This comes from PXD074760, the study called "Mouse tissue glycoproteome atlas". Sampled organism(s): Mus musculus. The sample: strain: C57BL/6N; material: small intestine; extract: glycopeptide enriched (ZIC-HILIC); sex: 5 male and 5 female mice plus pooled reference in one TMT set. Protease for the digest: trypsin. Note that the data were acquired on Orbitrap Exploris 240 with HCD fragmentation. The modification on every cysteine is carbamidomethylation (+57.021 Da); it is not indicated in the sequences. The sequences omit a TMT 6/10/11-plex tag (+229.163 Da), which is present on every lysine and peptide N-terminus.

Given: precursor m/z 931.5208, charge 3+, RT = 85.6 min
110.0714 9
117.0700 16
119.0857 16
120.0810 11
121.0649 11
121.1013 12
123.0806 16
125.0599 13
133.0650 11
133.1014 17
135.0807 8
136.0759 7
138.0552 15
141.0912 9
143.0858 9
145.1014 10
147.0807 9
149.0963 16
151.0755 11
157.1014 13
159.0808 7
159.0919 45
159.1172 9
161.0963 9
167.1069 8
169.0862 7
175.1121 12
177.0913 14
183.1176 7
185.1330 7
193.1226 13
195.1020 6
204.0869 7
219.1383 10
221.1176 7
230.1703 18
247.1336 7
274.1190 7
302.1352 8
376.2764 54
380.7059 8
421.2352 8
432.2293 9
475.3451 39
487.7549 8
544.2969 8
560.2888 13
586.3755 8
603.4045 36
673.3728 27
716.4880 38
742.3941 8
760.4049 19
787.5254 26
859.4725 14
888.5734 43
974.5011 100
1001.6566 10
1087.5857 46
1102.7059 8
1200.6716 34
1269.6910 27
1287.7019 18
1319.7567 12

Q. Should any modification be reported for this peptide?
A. No modifications to list.

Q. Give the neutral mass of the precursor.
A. 2791.541 Da, obtained as 3 × (m/z − 1.00728).

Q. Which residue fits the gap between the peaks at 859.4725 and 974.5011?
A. Gap: 115.0286 | Match: aspartate (D) | Residue mass: 115.0269

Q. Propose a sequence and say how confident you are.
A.
1) SDQLSVDIISWGCTITALQVK - confident

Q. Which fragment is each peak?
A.
mz,ion
159.0919,immonium W
230.1703,cleaved tag
274.1190,internal-SW
302.1352,internal-SVD
376.2764,y1+
432.2293,b2+
475.3451,y2+
560.2888,b3+
586.3755,y3-NH3+
603.4045,y3+
673.3728,b4+
716.4880,y4+
742.3941,b5-H2O+
760.4049,b5+
787.5254,y5+
859.4725,b6+
888.5734,y6+
974.5011,b7+
1001.6566,y7+
1087.5857,b8+
1102.7059,y8+
1200.6716,b9+
1269.6910,b10-H2O+
1287.7019,b10+
1319.7567,y10+

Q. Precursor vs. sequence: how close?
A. Calculated m/z: 931.5138; error: +7.5 ppm.

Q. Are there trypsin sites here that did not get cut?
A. No, none.